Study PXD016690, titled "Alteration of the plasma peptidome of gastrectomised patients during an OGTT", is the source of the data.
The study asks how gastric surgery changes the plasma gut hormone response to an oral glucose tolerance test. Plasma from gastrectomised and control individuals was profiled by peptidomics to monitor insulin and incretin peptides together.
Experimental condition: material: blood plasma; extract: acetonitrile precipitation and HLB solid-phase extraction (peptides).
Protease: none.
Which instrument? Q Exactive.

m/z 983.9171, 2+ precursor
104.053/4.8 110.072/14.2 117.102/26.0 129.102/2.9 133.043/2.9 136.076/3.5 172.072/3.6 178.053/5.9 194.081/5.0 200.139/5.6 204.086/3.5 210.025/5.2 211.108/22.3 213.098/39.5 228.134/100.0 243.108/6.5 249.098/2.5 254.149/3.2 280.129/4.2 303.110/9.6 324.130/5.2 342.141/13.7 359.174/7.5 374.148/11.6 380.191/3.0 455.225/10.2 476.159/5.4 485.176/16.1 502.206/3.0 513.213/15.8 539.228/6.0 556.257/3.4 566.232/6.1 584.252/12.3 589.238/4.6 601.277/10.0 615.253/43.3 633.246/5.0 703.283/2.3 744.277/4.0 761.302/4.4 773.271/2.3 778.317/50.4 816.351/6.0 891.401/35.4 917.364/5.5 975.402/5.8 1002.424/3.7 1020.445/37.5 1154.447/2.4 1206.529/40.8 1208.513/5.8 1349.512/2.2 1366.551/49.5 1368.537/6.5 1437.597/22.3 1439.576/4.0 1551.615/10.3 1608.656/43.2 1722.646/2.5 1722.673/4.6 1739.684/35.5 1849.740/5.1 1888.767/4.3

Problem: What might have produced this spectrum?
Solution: VQMGNAC[Carbamidomethyl]WELYC[Carbamidomethyl]LEHG 0.99

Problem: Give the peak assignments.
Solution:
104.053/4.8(imm(M)) 110.072/14.2(imm(H)) 117.102/26.0(?) 129.102/2.9(?) 133.043/2.9(imm(C(cam))) 136.076/3.5(imm(Y)) 172.072/3.6(int(GN)) 178.053/5.9(?) 194.081/5.0(?) 200.139/5.6(a2) 204.086/3.5(?) 210.025/5.2(?) 211.108/22.3(b2-NH3) 213.098/39.5(y2) 228.134/100.0(b2) 243.108/6.5(int(GNA)) 249.098/2.5(?) 254.149/3.2(?) 280.129/4.2(?) 303.110/9.6(int(MGN)) 324.130/5.2(y3-H2O) 342.141/13.7(y3) 359.174/7.5(b3) 374.148/11.6(int(MGNA)) 380.191/3.0(int(LEH)) 455.225/10.2(y4) 476.159/5.4(int(C[Carbamidomethyl]WE)) 485.176/16.1(?) 502.206/3.0(?) 513.213/15.8(b5-NH3) 539.228/6.0(?) 556.257/3.4(?) 566.232/6.1(?) 584.252/12.3(b6-NH3) 589.238/4.6(?) 601.277/10.0(b6) 615.253/43.3(y5) 633.246/5.0(?) 703.283/2.3(?) 744.277/4.0(b7-NH3) 761.302/4.4(b7) 773.271/2.3(?) 778.317/50.4(y6) 816.351/6.0(?) 891.401/35.4(y7) 917.364/5.5(?) 975.402/5.8(precursor-NH3++) 1002.424/3.7(?) 1020.445/37.5(y8) 1154.447/2.4(?) 1206.529/40.8(y9) 1208.513/5.8(?) 1349.512/2.2(?) 1366.551/49.5(y10) 1368.537/6.5(?) 1437.597/22.3(y11) 1439.576/4.0(?) 1551.615/10.3(?) 1608.656/43.2(y13) 1722.646/2.5(?) 1722.673/4.6(y14-NH3) 1739.684/35.5(y14) 1849.740/5.1(y15-H2O) 1888.767/4.3(?)

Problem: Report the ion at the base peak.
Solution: Peak m/z 228.134 -> b2: the first 2 residues (VQ), charge 1+.

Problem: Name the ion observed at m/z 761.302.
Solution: It is b7 at m/z 761.302: the first 7 residues (VQMGNAC), charge 1+.

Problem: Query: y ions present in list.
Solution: y2, y3, y4, y5, y6, y7, y8, y9, y10, y11, y13 and y14.

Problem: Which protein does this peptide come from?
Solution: Tubulin alpha-4A chain (TUBA4A, P68366), residues 14 to 29.